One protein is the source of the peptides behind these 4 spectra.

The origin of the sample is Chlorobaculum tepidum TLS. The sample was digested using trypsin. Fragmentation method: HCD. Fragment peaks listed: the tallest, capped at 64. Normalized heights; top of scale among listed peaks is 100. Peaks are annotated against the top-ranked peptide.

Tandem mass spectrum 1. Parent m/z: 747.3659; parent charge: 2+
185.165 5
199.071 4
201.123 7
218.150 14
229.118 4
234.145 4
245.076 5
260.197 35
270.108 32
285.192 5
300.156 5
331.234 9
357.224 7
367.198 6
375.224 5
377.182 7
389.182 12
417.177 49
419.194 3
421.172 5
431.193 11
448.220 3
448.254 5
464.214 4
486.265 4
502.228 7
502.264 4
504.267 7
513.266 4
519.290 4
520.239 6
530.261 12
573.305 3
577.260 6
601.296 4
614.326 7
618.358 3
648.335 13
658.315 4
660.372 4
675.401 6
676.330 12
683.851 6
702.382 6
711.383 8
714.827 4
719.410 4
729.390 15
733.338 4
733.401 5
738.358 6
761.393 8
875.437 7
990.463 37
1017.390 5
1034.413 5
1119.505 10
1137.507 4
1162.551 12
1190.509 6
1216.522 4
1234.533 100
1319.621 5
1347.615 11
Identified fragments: 260.20 (y2 +LK) | 375.22 (y3 +D) | 504.27 (y4 +E) | 733.34 (y6 +ND) | 1137.51 (y9 +EQF) | 201.12 (b2 +TV) | 357.22 (b3 +R) | 486.27 (b4 +E) | 614.33 (b5 +Q) | 761.39 (b6 +F) | 875.44 (b7 +N) | 990.46 (b8 +D) | 1119.51 (b9 +E) | 1234.53 (b10 +D) | 1347.62 (b11 +L) | 1216.52 (b10-H2O) | 733.40 (a6) | 1319.62 (a11) | 738.36 (parent-H2O²⁺) | 229.12 (internal-DL) | 245.08 (internal-DE)
Potential peptides:
- TVREQFNDEDLK (prob. 99%)

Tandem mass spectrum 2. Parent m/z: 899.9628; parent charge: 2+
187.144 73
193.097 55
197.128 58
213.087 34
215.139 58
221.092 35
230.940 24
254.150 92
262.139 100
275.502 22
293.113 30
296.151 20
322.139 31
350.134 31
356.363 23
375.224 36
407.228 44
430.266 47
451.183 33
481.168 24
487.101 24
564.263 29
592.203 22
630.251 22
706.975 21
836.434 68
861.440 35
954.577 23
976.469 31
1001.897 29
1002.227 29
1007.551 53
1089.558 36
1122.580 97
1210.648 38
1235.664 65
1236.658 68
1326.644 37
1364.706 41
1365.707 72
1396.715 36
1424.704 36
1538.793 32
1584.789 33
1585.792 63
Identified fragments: 262.14 (y2 +DK) | 375.22 (y3 +I) | 1007.55 (y8) | 1122.58 (y9 +D) | 1235.66 (y10 +I) | 1364.71 (y11 +E) | 1584.79 (y13 +GY) | 215.14 (b2 +LT) | 564.26 (b5 +GYE) | 1424.70 (b12) | 197.13 (b2-H2O) | 254.15 (b3-H2O) | 187.14 (a2) | 1396.72 (a12) | 193.10 (internal-GY-CO) | 221.09 (internal-GY) | 293.11 (internal-YE) | 322.14 (internal-TGY) | 350.13 (internal-GYE) | 451.18 (internal-TGYE) | 1236.66 (y10 iso1)
Potential peptides:
- LTGYEIDVYRDVIDK (prob. 99%)

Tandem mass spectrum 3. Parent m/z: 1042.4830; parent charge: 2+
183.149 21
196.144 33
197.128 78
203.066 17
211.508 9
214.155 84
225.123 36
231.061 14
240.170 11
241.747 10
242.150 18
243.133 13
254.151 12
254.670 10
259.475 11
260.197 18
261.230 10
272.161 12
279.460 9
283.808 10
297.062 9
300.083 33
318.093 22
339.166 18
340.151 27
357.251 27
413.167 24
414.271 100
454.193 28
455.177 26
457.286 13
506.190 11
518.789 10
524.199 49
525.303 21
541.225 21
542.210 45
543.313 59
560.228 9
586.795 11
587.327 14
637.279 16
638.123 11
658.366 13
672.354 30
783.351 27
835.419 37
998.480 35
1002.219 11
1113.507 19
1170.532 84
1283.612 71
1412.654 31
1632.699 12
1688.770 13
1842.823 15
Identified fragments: 260.20 (y2 +IK) | 357.25 (y3 +P) | 414.27 (y4 +G) | 543.31 (y5 +E) | 672.35 (y6 +E) | 835.42 (y7 +Y) | 998.48 (y8 +Y) | 1113.51 (y9 +D) | 1170.53 (y10 +G) | 1283.61 (y11 +L) | 1412.65 (y12 +E) | 1842.82 (y16) | 242.15 (b2 +QI) | 525.30 (y5-H2O) | 225.12 (b2-NH3) | 339.17 (b3-H2O) | 340.15 (b3-NH3) | 454.19 (b4-H2O) | 455.18 (b4-NH3) | 541.23 (b5-H2O) | 542.21 (b5-NH3) | 783.35 (b7-H2O) | 214.16 (a2) | 203.07 (internal-DS) | 231.06 (internal-DD) | 243.13 (internal-LE) | 300.08 (internal-DDS-H2O) | 318.09 (internal-DDS) | 413.17 (internal-EEGP)
Potential peptides:
- QIDDSLELGDYYEEGPIK (prob. 90%)

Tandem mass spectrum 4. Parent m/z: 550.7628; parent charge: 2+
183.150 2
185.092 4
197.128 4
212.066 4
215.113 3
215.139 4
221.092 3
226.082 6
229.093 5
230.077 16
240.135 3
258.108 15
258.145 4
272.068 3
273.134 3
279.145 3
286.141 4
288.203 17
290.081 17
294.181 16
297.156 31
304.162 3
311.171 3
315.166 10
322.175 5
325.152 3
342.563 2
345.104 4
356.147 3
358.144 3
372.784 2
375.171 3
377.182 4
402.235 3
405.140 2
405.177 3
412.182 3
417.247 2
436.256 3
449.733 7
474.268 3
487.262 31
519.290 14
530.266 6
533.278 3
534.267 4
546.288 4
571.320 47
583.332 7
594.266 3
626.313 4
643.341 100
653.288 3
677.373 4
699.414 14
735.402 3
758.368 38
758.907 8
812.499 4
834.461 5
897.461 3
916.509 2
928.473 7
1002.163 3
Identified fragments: 288.20 (y2 +IR) | 417.25 (y3 +E) | 546.29 (y4 +E) | 643.34 (y5 +P) | 322.18 (y5²⁺) | 758.37 (y6 +D) | 928.47 (y8 +GI) | 230.08 (b3 +GDG) | 626.31 (y5-NH3) | 212.07 (b3-H2O) | 325.15 (b4-H2O) | 286.14 (internal-DGI) | 356.15 (internal-PEE)
Potential peptides:
- GDGIDPEEIR (prob. 99%)

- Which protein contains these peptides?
  Transcription termination/antitermination protein NusA (nusA, Q8KFT2).

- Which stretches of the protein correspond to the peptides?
  QIDDSLELGDYYEEGPIK (103-120), LTGYEIDVYRDVIDK (377-391), TVREQFNDEDLK (483-494), GDGIDPEEIR (507-516).

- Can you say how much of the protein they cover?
  Sequence coverage: 55/521 residues, 11%.